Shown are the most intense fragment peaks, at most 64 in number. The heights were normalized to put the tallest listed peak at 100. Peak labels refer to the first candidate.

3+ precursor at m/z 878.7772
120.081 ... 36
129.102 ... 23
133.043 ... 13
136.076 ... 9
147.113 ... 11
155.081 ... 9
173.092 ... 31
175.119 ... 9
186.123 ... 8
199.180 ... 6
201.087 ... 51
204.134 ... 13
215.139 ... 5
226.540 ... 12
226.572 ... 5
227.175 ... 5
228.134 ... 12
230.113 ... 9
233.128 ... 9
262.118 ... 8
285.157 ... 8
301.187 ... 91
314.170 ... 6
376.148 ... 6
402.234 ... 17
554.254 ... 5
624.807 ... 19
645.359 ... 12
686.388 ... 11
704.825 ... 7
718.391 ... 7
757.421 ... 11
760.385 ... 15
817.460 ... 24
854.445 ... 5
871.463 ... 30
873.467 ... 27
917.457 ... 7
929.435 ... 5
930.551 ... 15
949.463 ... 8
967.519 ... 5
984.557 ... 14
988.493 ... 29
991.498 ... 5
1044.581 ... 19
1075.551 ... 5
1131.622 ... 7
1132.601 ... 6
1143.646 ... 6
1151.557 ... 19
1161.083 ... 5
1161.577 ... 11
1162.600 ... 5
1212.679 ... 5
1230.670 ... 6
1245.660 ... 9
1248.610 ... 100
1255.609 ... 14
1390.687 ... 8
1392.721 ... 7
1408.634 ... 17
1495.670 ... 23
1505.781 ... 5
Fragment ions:
imm. F: 120.08
y1-H2O: 129.10
y1: 147.11
int(PG): 155.08
a2: 173.09
y2-H2O: 186.12
b2: 201.09
y2: 204.13
int(LT): 215.14
int(LN): 228.13
int(FN): 262.12
int(LGN): 285.16
y3: 301.19
b3: 314.17
y4: 402.23
b6-H2O: 554.25
y7: 686.39
y8: 757.42
y15++: 817.46
y9-NH3: 854.45
y9: 871.46
y18++: 967.52
y10: 984.56
y20++: 1075.55
y11: 1131.62
y22++: 1161.08
y22++ 13C: 1161.58
y12: 1245.66
y13: 1392.72
y14: 1505.78
First choice: AELGNSENADKLFNFLNAGNLTPGK
Chance of being right: 99%
PTMs: none; Precursor error: +0.5 ppm; Backbone bonds with an ion: 17 of 24; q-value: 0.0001; From protein: Cellobiose phosphorylase (Ferpe_0439, H9UAN6); Protein positions: 467-491; Species: Fervidobacterium pennivorans; Order taken from the database: A1-E2, G4-N5, S6-E7, N8-D10, G19-L21

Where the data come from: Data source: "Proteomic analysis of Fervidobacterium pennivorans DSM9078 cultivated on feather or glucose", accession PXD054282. Species of origin: Fervidobacterium pennivorans DSM 9078. The sample: strain: DSM 9078; genome: CP003260. Cleavage enzyme: trypsin. Which instrument? Orbitrap Exploris 480.